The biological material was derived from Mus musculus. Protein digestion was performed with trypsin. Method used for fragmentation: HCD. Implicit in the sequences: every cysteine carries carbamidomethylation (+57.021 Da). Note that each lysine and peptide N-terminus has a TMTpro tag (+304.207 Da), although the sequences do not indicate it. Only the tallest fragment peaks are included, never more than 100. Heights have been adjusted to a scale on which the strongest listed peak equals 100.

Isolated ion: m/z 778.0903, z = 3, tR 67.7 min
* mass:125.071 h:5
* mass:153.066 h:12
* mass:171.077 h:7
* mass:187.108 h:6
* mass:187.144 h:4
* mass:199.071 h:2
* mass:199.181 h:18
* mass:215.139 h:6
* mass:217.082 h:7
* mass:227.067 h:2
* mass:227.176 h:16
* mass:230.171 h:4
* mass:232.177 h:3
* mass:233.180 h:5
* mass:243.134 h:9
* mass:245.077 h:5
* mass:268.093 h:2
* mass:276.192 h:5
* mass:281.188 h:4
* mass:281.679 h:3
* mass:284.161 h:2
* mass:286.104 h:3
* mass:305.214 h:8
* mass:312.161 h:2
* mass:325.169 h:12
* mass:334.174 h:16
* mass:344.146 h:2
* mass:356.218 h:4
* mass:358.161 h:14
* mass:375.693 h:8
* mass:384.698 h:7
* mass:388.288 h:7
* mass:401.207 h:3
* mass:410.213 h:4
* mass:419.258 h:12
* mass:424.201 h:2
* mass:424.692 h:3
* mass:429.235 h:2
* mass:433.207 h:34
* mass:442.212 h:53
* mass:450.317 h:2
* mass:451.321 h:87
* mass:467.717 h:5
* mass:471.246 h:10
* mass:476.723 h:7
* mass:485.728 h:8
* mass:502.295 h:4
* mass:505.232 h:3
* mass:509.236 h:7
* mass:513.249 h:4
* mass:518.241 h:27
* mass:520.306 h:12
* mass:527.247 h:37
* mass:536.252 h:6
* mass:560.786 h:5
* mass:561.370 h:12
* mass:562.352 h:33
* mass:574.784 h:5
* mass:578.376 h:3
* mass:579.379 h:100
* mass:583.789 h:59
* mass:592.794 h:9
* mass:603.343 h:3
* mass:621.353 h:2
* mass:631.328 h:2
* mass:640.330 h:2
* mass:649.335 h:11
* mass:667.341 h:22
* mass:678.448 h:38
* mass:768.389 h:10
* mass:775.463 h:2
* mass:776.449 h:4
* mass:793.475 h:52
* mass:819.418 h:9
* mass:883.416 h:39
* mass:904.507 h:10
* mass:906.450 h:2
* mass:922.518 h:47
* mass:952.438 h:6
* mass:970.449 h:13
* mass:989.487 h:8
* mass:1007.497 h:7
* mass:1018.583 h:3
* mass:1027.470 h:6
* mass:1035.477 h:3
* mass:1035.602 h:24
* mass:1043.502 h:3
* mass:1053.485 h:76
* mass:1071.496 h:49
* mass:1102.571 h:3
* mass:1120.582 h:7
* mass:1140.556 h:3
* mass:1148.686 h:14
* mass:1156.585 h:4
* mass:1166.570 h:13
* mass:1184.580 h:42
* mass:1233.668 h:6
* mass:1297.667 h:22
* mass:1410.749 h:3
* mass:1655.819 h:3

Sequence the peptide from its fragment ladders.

For precursor m/z 778.0903 and charge 3+: neutral mass 2331.249 Da.

From the C-terminus, the y series, with water plus one proton (19.018) as its origin:
y1 451.321: +432.303 = K(+304.21)
y2 579.379: +128.058 = Q
y3 678.448: +99.069 = V
y4 793.475: +115.027 = D
y5 922.518: +129.043 = E
y6 1035.602: +113.084 = L/I
y7 1148.686: +113.084 = L/I
Spacing between the final y ion and MH+: 1183.57 = a gap that this step does not resolve

b ions read from the N-terminal end; the starting point is a proton (1.007):
b1 419.258: +418.251 = N with the terminal +304.21
b2 520.306: +101.048 = T
b3 667.341: +147.035 = M(+15.99)
b4 768.389: +101.048 = T
b5 883.416: +115.027 = D
b6 970.449: +87.033 = S
b7 1071.496: +101.047 = T
b8 1184.580: +113.084 = L/I
b9 1297.667: +113.087 = L/I
b10 1410.749: +113.082 = L/I

The sequence assigned to this spectrum is NTM[Oxidation]TDSTILLEDVQK, and its computed mass is 2331.249 Da. The steps do not tell L from I, so the letters chosen there are not shown by the ladders.

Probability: 0.99
Peak identities: 187.144: TI-CO internal | 199.071: TD-H2O internal | 199.181: IL-CO internal | 215.139: TI internal | 217.082: TD internal | 227.067: ED-H2O internal | 227.176: IL internal | 243.134: LE internal | 245.077: ED internal | 281.679: y2-NH3++ | 305.214: intact tag | 344.146: EDV internal | 356.218: LLE internal | 358.161: LED internal | 419.258: b1 | 451.321: y1 | 471.246: LLED internal | 502.295: b2-H2O | 520.306: b2 | 561.370: y2-H2O | 562.352: y2-NH3 | 579.379: y2 | 603.343: b3-CH4SO | 649.335: b3-H2O | 667.341: b3 | 678.448: y3 | 768.389: b4 | 775.463: y4-H2O | 776.449: y4-NH3 | 793.475: y4 | 819.418: b5-CH4SO | 883.416: b5 | 904.507: y5-H2O | 906.450: b6-CH4SO | 922.518: y5 | 952.438: b6-H2O | 970.449: b6 | 1007.497: b7-CH4SO | 1018.583: y6-NH3 | 1035.602: y6 | 1043.502: a7 | 1053.485: b7-H2O | 1071.496: b7 | 1120.582: b8-CH4SO | 1148.686: y7 | 1156.585: a8 | 1166.570: b8-H2O | 1184.580: b8 | 1233.668: b9-CH4SO | 1297.667: b9 | 1410.749: b10